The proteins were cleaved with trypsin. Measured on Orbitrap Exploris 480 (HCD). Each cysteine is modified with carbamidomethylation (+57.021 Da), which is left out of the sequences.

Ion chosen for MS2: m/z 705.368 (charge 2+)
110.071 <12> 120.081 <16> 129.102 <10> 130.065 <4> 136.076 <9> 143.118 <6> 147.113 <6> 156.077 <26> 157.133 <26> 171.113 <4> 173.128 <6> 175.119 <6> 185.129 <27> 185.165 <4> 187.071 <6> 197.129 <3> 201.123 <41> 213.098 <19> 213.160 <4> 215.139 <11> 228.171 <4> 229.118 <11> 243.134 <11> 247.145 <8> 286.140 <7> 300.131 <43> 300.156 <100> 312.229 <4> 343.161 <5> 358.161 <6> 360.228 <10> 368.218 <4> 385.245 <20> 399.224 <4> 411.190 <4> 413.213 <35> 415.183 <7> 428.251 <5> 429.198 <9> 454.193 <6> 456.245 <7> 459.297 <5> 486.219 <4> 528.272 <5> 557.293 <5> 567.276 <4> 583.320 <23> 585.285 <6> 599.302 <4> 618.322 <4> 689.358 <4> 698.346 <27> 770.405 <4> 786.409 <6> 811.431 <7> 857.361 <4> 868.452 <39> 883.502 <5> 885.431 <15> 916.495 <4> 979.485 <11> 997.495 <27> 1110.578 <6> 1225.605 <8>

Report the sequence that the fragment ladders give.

For the precursor at m/z 705.368 in charge state 2+, the neutral mass is 1408.721 Da.

y series read C-terminus first; origin at water plus a proton (19.018):
y1 156.077: +137.059 = H
y2 213.098: +57.021 = G
y3 300.131: +87.033 = S
y4 413.213: +113.082 = L/I
y6 583.320: +170.107 = perhaps A + V, or G + L/I (order unknown)
y7 698.346: +115.026 = D
y8 811.431: +113.085 = L/I
y9 868.452: +57.021 = G
y10 997.495: +129.043 = E
y11 1110.578: +113.083 = L/I
y12 1225.605: +115.027 = D
Interval from the last y ion to the full peptide (MH+): 184.12 = perhaps A + L/I (order unknown)

In the b series, reading runs from the N-terminus and begins at a proton (1.007):
b2 185.129: +184.122 = perhaps A + L/I (order unknown)
b3 300.156: +115.027 = D
b? 599.302: +299.146 = perhaps L/I + W (order unknown)

These steps get as far as [gap 184.122]DLEGLD[gap 170.107]LSGH, leaving the gaps open. Each L may be isoleucine.

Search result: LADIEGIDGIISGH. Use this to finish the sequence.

184.122 = LA (calculated 184.121)
170.107 = GI (calculated 170.106)
Whole peptide: calculated 1408.720 Da, measured 1408.721.

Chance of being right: 0.99
Fragment assignments:
m/z 110.071: imm(H)
m/z 143.118: internal GI-CO
m/z 156.077: y(1)
m/z 157.133: a(2)
m/z 171.113: internal GI
m/z 173.128: internal IS-CO
m/z 185.129: b(2)
m/z 187.071: internal AD
m/z 201.123: internal IS
m/z 213.098: y(2)
m/z 215.139: internal IE-CO
m/z 229.118: internal DI
m/z 243.134: internal IE
m/z 286.140: internal GID
m/z 300.131: y(3)
m/z 300.156: b(3)
m/z 343.161: internal GIDG
m/z 358.161: internal DIE
m/z 399.224: internal IDGI
m/z 413.213: y(4)
m/z 415.183: internal DIEG
m/z 429.198: internal ADIE
m/z 583.320: y(6)
m/z 599.302: b(6)
m/z 698.346: y(7)
m/z 811.431: y(8)
m/z 868.452: y(9)
m/z 979.485: y(10)-H2O
m/z 997.495: y(10)
m/z 1110.578: y(11)
m/z 1225.605: y(12)